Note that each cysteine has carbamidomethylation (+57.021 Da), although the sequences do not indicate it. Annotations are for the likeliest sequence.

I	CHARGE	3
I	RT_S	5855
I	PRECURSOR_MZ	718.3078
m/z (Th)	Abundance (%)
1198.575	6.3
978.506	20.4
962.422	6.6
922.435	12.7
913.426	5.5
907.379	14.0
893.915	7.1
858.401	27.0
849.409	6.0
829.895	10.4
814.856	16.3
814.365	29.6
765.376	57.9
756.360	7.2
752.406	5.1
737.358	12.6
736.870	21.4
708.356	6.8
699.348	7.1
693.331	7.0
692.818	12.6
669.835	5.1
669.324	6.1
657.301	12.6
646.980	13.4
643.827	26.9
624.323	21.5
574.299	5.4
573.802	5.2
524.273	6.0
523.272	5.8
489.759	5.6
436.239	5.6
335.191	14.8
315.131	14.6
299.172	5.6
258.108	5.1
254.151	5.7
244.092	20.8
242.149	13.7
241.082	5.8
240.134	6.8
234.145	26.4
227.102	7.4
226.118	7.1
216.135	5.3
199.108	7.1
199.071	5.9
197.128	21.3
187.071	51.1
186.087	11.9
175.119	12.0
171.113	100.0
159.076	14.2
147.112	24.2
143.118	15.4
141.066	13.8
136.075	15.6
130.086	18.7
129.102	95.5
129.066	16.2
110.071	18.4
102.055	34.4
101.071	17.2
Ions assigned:
147.112 → y1+ +K
234.145 → y2+ +S
335.191 → y3+ +T
436.239 → y4+ +T
523.272 → y5+ +S
624.323 → y6+ +T
752.406 → y7+ +K
978.506 → y9+ +PE
489.759 → y9++
171.113 → b2+ +LG
242.149 → b3+ +A
299.172 → b4+ +G
129.102 → y1-H2O+
130.086 → y1-NH3+
216.135 → y2-H2O+
524.273 → y10-H3PO4++
573.802 → y11-H3PO4++
657.301 → y12-H3PO4++
692.818 → y13-H3PO4++
814.365 → y16-H3PO4++
143.118 → a2+
186.087 → internal GAG
244.092 → internal GEG
258.108 → internal AGE
315.131 → internal GAGE
102.055 → E immonium
574.299 → y11-H3PO4++ isotope
Peptide: LGAGEGGEAS(+79.97)VS(+79.97)PEKTSTTSK
Confidence: 99%
Modified residues: phosphorylation on S10 and phosphorylation on S12
Formula: C81H139N23O41P2
Precursor mass error: +1.9 ppm
Intensity explained: 52%
Backbone bonds with an ion: 11 of 20
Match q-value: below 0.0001
From protein: Treacle protein (TCOF1, Q13428)
Position in protein: 1367-1387

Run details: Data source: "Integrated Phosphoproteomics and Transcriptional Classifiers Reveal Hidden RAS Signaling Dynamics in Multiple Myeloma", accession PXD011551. The sample was taken from Homo sapiens. Phosphoproteomics of human multiple myeloma cell lines to study RAS-related signaling. Here two lines, MM.1S and AMO-1, are profiled in three biological replicates each, label-free. Cells lysed in guanidine HCl, trypsin digested, desalted on C18, phosphopeptides enriched by Fe3+-IMAC; nanoLC 3.5 h gradient on C18, Q Exactive Plus, data-dependent HCD, label-free. Recorded for this sample: health: multiple myeloma; strain: AMO-1; extract: phosphopeptide enrichment (Fe3+-IMAC). The peptides result from digestion with trypsin. Acquired on Q Exactive Plus with HCD.